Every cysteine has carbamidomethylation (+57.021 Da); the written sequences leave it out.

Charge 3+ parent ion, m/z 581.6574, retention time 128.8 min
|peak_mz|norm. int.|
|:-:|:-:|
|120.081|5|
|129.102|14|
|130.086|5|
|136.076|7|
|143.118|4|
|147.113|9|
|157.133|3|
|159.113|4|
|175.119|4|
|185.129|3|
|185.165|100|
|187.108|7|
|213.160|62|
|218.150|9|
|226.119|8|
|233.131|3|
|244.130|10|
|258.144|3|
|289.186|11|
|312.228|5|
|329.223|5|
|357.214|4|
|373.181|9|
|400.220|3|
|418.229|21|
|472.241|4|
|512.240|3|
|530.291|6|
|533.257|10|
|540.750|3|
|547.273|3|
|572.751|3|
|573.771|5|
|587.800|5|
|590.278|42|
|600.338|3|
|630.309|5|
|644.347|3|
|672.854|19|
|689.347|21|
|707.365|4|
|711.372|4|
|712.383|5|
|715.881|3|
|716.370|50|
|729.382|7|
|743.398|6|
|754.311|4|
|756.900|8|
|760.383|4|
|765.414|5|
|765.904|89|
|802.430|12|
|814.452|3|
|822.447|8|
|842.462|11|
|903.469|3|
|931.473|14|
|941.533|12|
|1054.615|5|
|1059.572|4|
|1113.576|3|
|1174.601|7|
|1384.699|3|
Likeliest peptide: VIVSGIDKELVGN(deam)EAAK (99%)
Modifications: deamidation on N13
Calculated monoisotopic mass: 1741.9462 Da
Mass error: +2.4 ppm
Bond coverage: 16 of 16
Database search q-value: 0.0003
Precursor neutral mass: 1741.950 Da
Order not fixed by the main ion series: none
Peak annotations: 185.17 (a2), 765.90 (y15(2+)), 213.16 (b2), 716.37 (y14(2+)), 590.28 (y6), 418.23 (y4), 689.35 (y7), 672.85 (y13(2+)), 931.47 (y9), 129.10 (y1-H2O), 941.53 (b9), 802.43 (y8), 289.19 (y3), 533.26 (y5), 244.13 (internal-DK), 147.11 (y1), 218.15 (y2), 756.90 (y15-H2O(2+)), 822.45 (y16(2+)), 1174.60 (y11), 187.11 (internal-VS), 530.29 (y10(2+)), 587.80 (y11(2+)), 1054.62 (b10), 130.09 (y1-NH3), 312.23 (b3), 357.21 (internal-IDK), 707.37 (y14-H2O(2+)), 1059.57 (y10), 159.11 (internal-VS-CO), 400.22 (y4-H2O), 644.35 (y12(2+)), 258.14 (internal-KE)

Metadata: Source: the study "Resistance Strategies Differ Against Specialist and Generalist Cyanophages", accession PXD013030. Experimental condition: organism: Synechococcus; treatment: cyanophage infection. The digest was prepared with trypsin. Instrument: Q Exactive; fragmentation: HCD.